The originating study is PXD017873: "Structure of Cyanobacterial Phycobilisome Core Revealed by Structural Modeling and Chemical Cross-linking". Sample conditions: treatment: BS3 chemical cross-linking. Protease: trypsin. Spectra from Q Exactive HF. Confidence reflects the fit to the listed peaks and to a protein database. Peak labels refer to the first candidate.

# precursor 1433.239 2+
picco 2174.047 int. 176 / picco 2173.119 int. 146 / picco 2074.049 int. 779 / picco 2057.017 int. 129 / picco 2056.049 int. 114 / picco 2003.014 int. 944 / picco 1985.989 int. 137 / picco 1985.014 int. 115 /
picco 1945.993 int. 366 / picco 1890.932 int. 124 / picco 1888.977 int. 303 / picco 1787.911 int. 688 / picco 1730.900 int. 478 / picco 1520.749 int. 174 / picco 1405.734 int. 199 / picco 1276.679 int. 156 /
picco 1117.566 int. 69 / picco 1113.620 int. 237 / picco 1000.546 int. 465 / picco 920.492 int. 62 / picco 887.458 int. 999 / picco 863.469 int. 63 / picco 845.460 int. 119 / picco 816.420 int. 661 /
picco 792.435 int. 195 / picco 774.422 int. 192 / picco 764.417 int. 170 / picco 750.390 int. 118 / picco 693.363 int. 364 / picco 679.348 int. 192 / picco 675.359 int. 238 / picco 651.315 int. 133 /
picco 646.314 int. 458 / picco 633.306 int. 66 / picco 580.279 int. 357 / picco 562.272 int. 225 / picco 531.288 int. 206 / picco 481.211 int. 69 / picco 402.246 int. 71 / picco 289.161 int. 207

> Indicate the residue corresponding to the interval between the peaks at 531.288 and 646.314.
The interval measures 115.026 and matches aspartate (D), residue mass 115.027.

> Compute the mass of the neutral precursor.
2864.463 Da, calculated as (m/z − 1.00728) × 2.

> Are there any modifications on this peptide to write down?
No, none.

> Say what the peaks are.
mz,ion
289.161,y2
402.246,y3
531.288,y4
646.314,y5
816.420,y7
887.458,y8
1000.546,y9
1113.620,y10
1276.679,y11
1405.734,y12
1520.749,y13
1730.900,y15
1787.911,y16
1888.977,y17
1945.993,y18
2003.014,y19
2074.049,y20
2173.119,y21
580.279,b5
693.363,b6
792.435,b7
863.469,b8
920.492,b9
1985.014,y19-H2O
1985.989,y19-NH3
2056.049,y20-H2O
2057.017,y20-NH3
562.272,b5-H2O
675.359,b6-H2O
774.422,b7-H2O
845.460,b8-H2O
1117.566,b12-H2O
481.211,int(TYCL)

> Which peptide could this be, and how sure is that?
#1 IVTYCLVAGGTGPLDEYLIAGIDEINR	99%

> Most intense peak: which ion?
The annotation at m/z 887.458 is y8, which stands for the last 8 residues (AGIDEINR), charge 1+.